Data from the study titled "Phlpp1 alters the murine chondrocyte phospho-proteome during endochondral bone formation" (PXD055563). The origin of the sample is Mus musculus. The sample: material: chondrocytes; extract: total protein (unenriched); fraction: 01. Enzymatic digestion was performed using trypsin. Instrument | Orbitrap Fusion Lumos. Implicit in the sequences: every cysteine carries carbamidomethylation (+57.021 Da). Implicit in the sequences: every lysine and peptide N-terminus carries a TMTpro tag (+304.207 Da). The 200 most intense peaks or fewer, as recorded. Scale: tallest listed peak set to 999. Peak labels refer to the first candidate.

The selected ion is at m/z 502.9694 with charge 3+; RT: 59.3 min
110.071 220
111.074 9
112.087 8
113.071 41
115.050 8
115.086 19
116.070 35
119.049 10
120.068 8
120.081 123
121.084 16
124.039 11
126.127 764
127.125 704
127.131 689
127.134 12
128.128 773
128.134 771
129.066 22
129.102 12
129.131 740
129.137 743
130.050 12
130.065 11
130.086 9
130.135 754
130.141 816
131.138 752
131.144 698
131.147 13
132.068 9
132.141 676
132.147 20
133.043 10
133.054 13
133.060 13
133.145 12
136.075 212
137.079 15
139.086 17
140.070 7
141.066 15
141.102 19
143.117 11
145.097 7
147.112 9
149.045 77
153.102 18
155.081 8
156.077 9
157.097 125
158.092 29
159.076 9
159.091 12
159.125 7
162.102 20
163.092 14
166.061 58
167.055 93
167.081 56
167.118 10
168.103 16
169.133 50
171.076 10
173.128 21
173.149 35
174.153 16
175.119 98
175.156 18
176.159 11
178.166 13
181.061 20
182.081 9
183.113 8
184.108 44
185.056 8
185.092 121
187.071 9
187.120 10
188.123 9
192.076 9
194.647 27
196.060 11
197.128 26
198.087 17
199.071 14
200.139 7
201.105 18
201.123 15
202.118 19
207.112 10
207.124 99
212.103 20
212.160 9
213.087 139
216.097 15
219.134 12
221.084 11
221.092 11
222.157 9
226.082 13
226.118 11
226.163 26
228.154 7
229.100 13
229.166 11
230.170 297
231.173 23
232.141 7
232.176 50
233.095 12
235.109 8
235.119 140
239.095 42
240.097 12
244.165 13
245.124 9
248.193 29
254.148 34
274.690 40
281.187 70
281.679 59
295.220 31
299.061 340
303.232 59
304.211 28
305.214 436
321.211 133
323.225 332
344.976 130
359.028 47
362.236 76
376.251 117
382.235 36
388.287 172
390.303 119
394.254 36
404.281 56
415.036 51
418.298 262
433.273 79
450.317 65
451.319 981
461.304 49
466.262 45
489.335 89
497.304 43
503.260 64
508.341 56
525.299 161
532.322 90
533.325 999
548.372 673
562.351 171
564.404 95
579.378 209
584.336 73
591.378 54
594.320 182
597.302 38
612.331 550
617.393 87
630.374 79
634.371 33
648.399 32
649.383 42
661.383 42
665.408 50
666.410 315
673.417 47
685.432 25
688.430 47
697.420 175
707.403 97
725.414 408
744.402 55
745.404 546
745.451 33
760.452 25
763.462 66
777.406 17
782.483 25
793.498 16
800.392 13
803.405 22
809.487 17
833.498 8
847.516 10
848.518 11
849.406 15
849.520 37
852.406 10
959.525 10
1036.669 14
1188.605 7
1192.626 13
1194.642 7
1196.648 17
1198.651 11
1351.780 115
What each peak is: y1 at 451.32, y1++ at 226.16, y2 at 548.37, y2++ at 274.69, y3 at 685.43, y4 at 782.48, b1 at 362.24, b2 at 525.30, b3 at 612.33, b4 at 725.41, b6 at 959.53, b3-H2O at 594.32, b4-H2O at 707.40, a2 at 497.30, a3 at 584.34, a4 at 697.42, immonium H at 110.07, immonium Y at 136.08, intact tag at 305.21, reporter ion at 126.13, reporter ion at 127.13, reporter ion at 127.13, reporter ion at 127.13, reporter ion at 128.13, reporter ion at 128.13, reporter ion at 129.13, reporter ion at 129.14, reporter ion at 130.14, reporter ion at 130.14, reporter ion at 131.14, reporter ion at 131.14, reporter ion at 131.15, reporter ion at 132.14, reporter ion at 132.15, reporter ion at 133.15, immonium H 13C at 111.07, immonium Y 13C at 137.08
Sequences that fit:
* GYSLPHPK (very high)
Modified residues: only the fixed ones
Calculated monoisotopic mass: 1505.8851 Da
Mass error: +0.8 ppm
Intensity explained: 60%
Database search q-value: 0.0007
Protein match: Protein PRRC2B (Prrc2b, Q7TPM1)
Residues: 773-780
Protein's organism: Mus musculus
Measured neutral mass: 1505.886 Da